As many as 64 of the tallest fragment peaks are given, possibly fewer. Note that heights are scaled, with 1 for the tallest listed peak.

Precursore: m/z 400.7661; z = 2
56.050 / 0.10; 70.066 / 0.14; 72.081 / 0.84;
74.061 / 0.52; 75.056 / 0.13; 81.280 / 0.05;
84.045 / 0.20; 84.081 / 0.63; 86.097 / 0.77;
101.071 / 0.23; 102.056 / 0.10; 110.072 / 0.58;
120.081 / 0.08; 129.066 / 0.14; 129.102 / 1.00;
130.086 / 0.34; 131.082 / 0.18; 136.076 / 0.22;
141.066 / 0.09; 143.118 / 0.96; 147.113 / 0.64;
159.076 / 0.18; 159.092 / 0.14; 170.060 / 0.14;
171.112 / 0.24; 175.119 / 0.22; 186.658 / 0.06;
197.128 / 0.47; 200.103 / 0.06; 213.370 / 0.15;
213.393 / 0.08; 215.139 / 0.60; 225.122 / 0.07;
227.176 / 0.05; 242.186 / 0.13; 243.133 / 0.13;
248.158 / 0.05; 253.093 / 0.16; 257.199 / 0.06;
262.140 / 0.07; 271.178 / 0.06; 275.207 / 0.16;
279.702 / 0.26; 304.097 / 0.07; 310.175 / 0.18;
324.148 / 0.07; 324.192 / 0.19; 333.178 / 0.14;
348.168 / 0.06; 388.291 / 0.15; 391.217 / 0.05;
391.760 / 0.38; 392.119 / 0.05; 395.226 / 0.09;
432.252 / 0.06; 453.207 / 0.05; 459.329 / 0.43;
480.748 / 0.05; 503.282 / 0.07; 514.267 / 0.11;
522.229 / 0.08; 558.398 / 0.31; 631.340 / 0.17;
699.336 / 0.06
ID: EIVALKK
Estimated probability: 0.95
Mods: none
Monoisotopic mass: 799.5167 Da
Error: +1.1 ppm
Bonds covered: 5 of 6
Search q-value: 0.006
Source protein: 8-amino-7-oxononanoate synthase (CJ263_00220, A0A223V0S9)
Protein positions: 201-207
Observed mass: 799.518 Da
Residues whose order the peaks leave open: E1-I2
Matched peaks:
147.113  y1
275.207  y2
388.291  y3
459.329  y4
558.398  y5
279.702  y5²⁺
243.133  b2
129.102  y1-H2O
130.086  y1-NH3
257.199  y2-H2O
225.122  b2-H2O
324.192  b3-H2O
395.226  b4-H2O
102.056  a1
215.139  a2
391.760  parent-H2O²⁺
72.081  imm. V
84.045  imm. E-H2O
84.081  imm. K-NH3
86.097  imm. L/I

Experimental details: Sample organism: Maribacter sp. MAR_2009_72. Sample conditions: strain: MAR_2009_72 (DSM 29384); material: cells; medium: HaHa_100V with 0.3 g/L casamino acids; treatment: galactose; dose: 2 g/L; time: harvest at OD600 0.25. Digested with trypsin. Fragmentation was carried out by HCD, with Q Exactive HF as the instrument.